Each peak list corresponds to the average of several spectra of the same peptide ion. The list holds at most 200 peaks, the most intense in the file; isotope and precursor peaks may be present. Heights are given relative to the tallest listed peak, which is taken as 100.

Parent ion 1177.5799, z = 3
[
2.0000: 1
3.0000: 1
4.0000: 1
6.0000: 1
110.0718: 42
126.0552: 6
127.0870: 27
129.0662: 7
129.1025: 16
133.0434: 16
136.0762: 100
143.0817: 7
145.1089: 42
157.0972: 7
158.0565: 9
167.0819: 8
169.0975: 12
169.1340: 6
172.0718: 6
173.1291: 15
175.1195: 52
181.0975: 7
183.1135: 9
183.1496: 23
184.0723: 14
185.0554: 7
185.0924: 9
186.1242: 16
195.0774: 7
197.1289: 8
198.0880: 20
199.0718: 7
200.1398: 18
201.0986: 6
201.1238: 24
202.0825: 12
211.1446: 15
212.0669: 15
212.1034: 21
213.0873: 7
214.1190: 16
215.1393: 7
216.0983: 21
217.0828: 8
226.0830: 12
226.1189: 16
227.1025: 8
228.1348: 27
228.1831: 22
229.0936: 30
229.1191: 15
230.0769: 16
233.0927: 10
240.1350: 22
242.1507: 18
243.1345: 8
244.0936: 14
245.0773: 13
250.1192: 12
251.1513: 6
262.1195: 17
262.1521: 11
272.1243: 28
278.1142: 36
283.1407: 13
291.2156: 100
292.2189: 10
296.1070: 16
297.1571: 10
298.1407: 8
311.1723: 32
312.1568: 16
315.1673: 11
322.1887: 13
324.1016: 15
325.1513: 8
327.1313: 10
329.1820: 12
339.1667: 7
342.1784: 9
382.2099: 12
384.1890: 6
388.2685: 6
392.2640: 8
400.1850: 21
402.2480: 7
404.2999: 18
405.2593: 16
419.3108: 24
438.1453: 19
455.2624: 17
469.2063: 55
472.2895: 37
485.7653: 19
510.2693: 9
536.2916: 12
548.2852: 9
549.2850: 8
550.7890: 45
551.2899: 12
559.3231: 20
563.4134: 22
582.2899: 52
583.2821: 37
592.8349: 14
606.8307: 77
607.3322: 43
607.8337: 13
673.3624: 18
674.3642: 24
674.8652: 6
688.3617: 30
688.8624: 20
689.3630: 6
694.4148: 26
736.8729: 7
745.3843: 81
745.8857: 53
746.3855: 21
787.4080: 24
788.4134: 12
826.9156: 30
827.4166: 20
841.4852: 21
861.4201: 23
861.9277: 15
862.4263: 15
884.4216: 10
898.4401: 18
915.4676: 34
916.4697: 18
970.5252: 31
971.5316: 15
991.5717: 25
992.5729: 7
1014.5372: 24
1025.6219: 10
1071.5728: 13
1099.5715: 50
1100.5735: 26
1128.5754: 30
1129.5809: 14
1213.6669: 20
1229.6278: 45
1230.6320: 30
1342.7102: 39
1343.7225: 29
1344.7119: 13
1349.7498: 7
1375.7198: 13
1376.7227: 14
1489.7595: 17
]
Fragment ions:
133.0434: imm(C(cam))
136.0762: imm(Y)
145.1089: cleaved tag
175.1195: y1
228.1348: y4-NH3++
262.1521: y2
297.1571: internal TNV-H2O
311.1723: internal LTN-H2O
315.1673: internal TNV
329.1820: internal LTN
342.1784: internal NVQ
438.1453: internal NYC[+57.0215]
455.2624: y4-NH3
472.2895: y4
485.7653: b5++
559.3231: y5
606.8307: b7++
607.3322: b7++ 13C
607.8337: b7++ 13C2
673.3624: y6
688.3617: b8++
688.8624: b8++ 13C
689.3630: b8++ 13C2
694.4148: b3
736.8729: b9-NH3++
745.3843: b9++
745.8857: b9++ 13C
746.3855: b9++ 13C2
787.4080: y7
788.4134: y7 13C
826.9156: b10++
827.4166: b10++ 13C
841.4852: b4
898.4401: y8-NH3
915.4676: y8
916.4697: y8 13C
970.5252: b5
971.5316: b5 13C
1014.5372: y9
1071.5728: a6
1099.5715: b6
1100.5735: b6 13C
1128.5754: y10
1129.5809: y10 13C
1229.6278: y11
1230.6320: y11 13C
1342.7102: y12
1343.7225: y12 13C
1344.7119: y12 13C2
1375.7198: b8
1376.7227: b8 13C
1489.7595: b9
Top hit: [+144.1021]-YNK[+144.1021]FEELYNYC[+57.0215]YNVLTNVQNNSPLSR [99%]
Mods: an iTRAQ 4-plex tag on the N-terminus, an iTRAQ 4-plex tag on K3 and carbamidomethylation on C11 | Monoisotopic mass: 3529.7180 Da | Cleavages seen: 19 of 25 | Order not shown by the fragments: Y1-K3, C11-V14, P23-L24

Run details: Sample from Plasmodium falciparum. The fragmentation method was HCD.